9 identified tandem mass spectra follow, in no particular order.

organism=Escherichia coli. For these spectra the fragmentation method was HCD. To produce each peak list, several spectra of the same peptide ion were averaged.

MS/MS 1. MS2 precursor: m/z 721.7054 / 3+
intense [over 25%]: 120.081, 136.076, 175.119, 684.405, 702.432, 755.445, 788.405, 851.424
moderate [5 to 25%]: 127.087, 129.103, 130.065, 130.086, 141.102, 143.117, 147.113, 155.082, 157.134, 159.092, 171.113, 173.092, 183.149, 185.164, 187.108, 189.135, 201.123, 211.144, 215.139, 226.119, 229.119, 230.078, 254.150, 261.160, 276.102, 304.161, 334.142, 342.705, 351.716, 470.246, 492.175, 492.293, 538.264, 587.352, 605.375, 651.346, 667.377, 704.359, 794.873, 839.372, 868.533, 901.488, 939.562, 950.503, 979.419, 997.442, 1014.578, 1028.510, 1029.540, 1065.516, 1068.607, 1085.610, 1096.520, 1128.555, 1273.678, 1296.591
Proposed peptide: SRGIYEAPGM[Oxidation]ALLHIAYER (confidence 0.90)
Modified residues: oxidation on M10 | Residues the ladder does not order: S1-M10, A16-Y17
Marked peaks: 175.12 is y1 +R; 304.16 is y2 +E; 538.26 is y4 +AY; 651.35 is y5 +I; 788.41 is y6 +H; 901.49 is y7 +L; 1014.58 is y8 +L; 1085.61 is y9 +A; 1029.54 is y18-H2O++; 136.08 is Imm-Y

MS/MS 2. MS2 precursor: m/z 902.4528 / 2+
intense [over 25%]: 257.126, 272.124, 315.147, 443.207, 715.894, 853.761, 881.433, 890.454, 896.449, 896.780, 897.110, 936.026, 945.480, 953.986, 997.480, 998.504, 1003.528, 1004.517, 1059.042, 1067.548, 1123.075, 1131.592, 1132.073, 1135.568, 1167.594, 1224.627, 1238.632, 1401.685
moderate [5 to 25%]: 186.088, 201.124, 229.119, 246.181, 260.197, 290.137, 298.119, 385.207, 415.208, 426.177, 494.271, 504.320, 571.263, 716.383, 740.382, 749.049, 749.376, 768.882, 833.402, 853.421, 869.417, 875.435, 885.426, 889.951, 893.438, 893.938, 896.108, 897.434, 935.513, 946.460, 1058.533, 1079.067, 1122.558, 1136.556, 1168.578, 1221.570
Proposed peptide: STTLYAGLQELNNHSR (confidence 0.90)
Modified residues: none | Residues the ladder does not order: S1-T3, G7-L8, L11-R16
Marked peaks: 740.38 is y6; 869.42 is y7 +E; 997.48 is y8 +Q; 1167.59 is y10 +GL; 1238.63 is y11 +A; 1401.69 is y12 +Y; 290.14 is b3 +STT; 749.38 is y13-NH3++; 272.12 is b3-H2O; 385.21 is b4-H2O; 893.44 is precursor-H2O++; 893.94 is precursor-NH3++; 1168.58 is y10 M+1

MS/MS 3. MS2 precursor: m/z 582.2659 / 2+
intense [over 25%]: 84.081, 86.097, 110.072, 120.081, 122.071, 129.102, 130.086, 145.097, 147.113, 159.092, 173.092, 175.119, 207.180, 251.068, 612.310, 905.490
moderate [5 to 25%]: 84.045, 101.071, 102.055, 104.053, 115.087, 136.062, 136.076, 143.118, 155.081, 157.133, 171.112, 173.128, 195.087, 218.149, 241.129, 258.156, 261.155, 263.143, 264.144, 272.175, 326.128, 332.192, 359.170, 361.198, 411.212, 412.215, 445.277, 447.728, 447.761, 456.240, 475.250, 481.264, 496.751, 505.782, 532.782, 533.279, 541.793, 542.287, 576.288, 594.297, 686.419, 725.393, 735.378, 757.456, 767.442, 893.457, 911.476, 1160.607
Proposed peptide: T[Phospho]AWIHEQAK (confidence 0.99)
Modified residues: phosphorylation on T1 | Residues the ladder does not order: T1-A2, E6-Q7
Marked peaks: 147.11 is y1 +K; 218.15 is y2 +A; 475.25 is y4 +EQ; 612.31 is y5 +H; 725.39 is y6 +I; 911.48 is y7 +W; 456.24 is y7++; 129.10 is y1-H2O; 130.09 is y1-NH3; 594.30 is y5-H2O; 893.46 is y7-H2O; 447.73 is y7-NH3++; 155.08 is b2-H3PO4; 533.28 is precursor-H3PO4++; 84.05 is Imm-E-H2O; 84.08 is Imm-K-NH3; 86.10 is Imm-L/I; 101.07 is Imm-Q; 102.06 is Imm-E; 110.07 is Imm-H; 159.09 is Imm-W

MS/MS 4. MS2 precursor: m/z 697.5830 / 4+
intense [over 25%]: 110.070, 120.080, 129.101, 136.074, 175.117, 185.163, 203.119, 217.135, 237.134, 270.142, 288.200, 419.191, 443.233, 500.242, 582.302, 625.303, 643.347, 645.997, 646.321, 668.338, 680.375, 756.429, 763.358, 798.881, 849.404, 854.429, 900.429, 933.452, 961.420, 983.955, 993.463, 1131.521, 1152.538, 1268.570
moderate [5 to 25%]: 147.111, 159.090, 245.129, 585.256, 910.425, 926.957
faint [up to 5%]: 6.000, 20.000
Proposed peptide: SSIMVGEVDATTASGIHGLADENEDIR (confidence 0.90)
Modified residues: none | Residues the ladder does not order: S1-M4, V5-T11, S14-I16, G18-L19, A20-E22, N23-D25
Marked peaks: 175.12 is y1 +R; 288.20 is y2 +I; 646.32 is y5 +NED; 961.42 is y8 +ADE; 1131.52 is y10 +GL; 1268.57 is y11 +H; 763.36 is y14++ +SGI; 798.88 is y15++ +A; 849.40 is y16++ +T; 419.19 is b4; 983.96 is y19-H2O++; 270.14 is b3-H2O; 500.24 is b5-H2O; 217.14 is internal IM-CO; 245.13 is internal IM; 110.07 is Imm-H

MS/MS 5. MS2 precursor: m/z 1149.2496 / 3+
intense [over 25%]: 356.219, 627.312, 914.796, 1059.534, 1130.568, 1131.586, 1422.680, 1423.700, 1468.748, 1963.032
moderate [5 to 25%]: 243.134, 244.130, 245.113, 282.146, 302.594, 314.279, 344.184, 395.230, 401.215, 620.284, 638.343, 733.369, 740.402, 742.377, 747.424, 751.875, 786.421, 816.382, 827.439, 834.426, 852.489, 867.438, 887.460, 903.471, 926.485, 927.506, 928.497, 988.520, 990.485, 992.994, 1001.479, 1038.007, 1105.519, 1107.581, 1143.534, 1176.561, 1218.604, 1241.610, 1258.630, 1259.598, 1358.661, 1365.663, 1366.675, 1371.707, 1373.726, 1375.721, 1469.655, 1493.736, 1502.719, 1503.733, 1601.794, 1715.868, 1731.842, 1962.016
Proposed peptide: TMKPEEFAQIQQAVITQMLQAPQTLGEEASK (confidence 0.90)
Modified residues: none | Residues the ladder does not order: T1-E6, F7-A13, T16-M18, P22-Q23, E27-K31
Marked peaks: 282.15 is y5++; 620.28 is y6 +G; 733.37 is y7 +L; 834.43 is y8 +T; 1059.53 is y10 +PQ; 1130.57 is y11 +A; 1258.63 is y12 +Q; 1371.71 is y13 +L; 1731.84 is y16 +TQM; 1365.66 is y25++; 1502.72 is b13; 751.88 is b13++; 1601.79 is b14 +V; 1038.01 is b18++; 816.38 is y8-H2O; 1241.61 is y12-NH3; 1143.53 is precursor-NH3+++; 1131.59 is y11 M+1; 1503.73 is b13 M+1

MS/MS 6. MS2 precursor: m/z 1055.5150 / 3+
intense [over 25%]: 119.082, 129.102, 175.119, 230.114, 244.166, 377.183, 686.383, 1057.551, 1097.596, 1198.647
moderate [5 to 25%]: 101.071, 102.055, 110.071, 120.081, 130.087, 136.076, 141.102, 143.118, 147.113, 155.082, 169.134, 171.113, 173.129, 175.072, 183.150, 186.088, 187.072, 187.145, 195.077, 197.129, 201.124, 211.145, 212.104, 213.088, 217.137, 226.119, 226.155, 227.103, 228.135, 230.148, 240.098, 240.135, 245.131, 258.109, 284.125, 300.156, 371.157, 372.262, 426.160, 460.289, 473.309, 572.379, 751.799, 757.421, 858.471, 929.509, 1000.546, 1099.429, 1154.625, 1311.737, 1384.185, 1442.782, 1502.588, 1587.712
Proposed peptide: SSTQPASDIYEDEGILM[Oxidation]ITPAATAPELTAR (confidence 0.90)
Modified residues: oxidation on M17 | Residues the ladder does not order: T3-M17, P25-E26, L27-A29
Marked peaks: 175.12 is y1 +R; 460.29 is y4 +LTA; 686.38 is y6 +PE; 757.42 is y7 +A; 858.47 is y8 +T; 929.51 is y9 +A; 1000.55 is y10 +A; 1097.60 is y11 +P; 1198.65 is y12 +T; 1311.74 is y13 +I; 175.07 is b2 +SS; 258.11 is b3-H2O; 240.14 is internal PAA; 300.16 is internal EGI; 371.16 is internal PASD; 101.07 is Imm-Q; 102.06 is Imm-E; 136.08 is Imm-Y

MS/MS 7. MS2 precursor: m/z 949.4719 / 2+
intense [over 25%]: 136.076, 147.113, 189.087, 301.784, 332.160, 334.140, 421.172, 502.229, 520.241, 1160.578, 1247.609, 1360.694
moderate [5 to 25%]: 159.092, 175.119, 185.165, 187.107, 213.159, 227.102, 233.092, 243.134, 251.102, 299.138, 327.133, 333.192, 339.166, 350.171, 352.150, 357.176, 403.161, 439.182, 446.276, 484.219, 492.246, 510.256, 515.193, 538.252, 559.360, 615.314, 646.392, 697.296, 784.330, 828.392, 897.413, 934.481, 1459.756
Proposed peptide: STYSVISPEGC[Carbamidomethyl]ASILWK (confidence 0.99)
Modified residues: carbamidomethylation on C11 | Residues the ladder does not order: S1-T2, P8-E9, G10-A12
Marked peaks: 147.11 is y1 +K; 333.19 is y2 +W; 446.28 is y3 +L; 559.36 is y4 +I; 646.39 is y5 +S; 934.48 is y8 +GC[Carbamidomethyl]A; 1160.58 is y10 +PE; 1247.61 is y11 +S; 1360.69 is y12 +I; 1459.76 is y13 +V; 189.09 is b2 +ST; 352.15 is b3 +Y; 439.18 is b4 +S; 538.25 is b5 +V; 334.14 is b3-H2O; 421.17 is b4-H2O; 520.24 is b5-H2O; 510.26 is a5; 185.17 is internal VI-CO; 187.11 is internal SV; 213.16 is internal VI; 227.10 is internal PE; 233.09 is internal YS-H2O; 251.10 is internal YS; 332.16 is internal YSV-H2O; 350.17 is internal YSV; 515.19 is internal PEGC[Carbamidomethyl]A; 136.08 is Imm-Y; 159.09 is Imm-W

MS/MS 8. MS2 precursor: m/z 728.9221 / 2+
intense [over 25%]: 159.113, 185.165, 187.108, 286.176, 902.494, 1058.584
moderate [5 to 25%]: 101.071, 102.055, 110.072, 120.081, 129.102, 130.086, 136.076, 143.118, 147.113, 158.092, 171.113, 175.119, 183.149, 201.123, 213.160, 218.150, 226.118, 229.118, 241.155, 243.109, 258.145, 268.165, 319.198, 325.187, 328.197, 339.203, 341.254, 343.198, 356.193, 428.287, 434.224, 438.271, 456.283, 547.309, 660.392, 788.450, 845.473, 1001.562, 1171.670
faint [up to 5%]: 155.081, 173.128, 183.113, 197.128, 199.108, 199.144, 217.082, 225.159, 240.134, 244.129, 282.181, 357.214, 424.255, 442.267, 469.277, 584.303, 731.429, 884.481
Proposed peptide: SVVIGVGGGALLDTAK (confidence 0.99)
Modified residues: none | Residues the ladder does not order: S1-V2
Marked peaks: 147.11 is y1 +K; 218.15 is y2 +A; 319.20 is y3 +T; 434.22 is y4 +D; 547.31 is y5 +L; 660.39 is y6 +L; 731.43 is y7 +A; 788.45 is y8 +G; 845.47 is y9 +G; 902.49 is y10 +G; 1001.56 is y11 +V; 1058.58 is y12 +G; 1171.67 is y13 +I; 187.11 is b2 +SV; 286.18 is b3 +V; 456.28 is b5 +IG; 129.10 is y1-H2O; 130.09 is y1-NH3; 201.12 is y2-NH3; 884.48 is y10-H2O; 268.17 is b3-H2O; 438.27 is b5-H2O; 159.11 is a2; 428.29 is a5; 143.12 is internal IG-CO; 171.11 is internal IG; 185.17 is internal VI-CO; 199.14 is internal VV; 213.16 is internal VI; 217.08 is internal DT; 229.12 is internal LD; 243.11 is internal GGGA

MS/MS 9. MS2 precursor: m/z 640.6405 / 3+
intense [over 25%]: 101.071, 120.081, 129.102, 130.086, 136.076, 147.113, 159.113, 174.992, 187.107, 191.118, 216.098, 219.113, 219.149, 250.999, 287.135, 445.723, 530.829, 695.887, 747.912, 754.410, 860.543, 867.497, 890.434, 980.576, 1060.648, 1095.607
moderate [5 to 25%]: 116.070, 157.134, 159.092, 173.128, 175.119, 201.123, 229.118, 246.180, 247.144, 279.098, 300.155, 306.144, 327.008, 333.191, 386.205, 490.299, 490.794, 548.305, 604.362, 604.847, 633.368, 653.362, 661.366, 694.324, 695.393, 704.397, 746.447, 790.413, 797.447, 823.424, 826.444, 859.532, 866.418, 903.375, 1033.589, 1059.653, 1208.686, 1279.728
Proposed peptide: STWRPC[Carbamidomethyl]DQVESAVAWK (confidence 0.90)
Modified residues: carbamidomethylation on C6 | Residues the ladder does not order: S1-T2, W3-D7, Q8-V9, S11-A14
Marked peaks: 147.11 is y1 +K; 333.19 is y2 +W; 661.37 is y6; 790.41 is y7 +E; 866.42 is y14++; 903.38 is b7; 129.10 is y1-H2O; 130.09 is y1-NH3; 101.07 is Imm-Q; 159.09 is Imm-W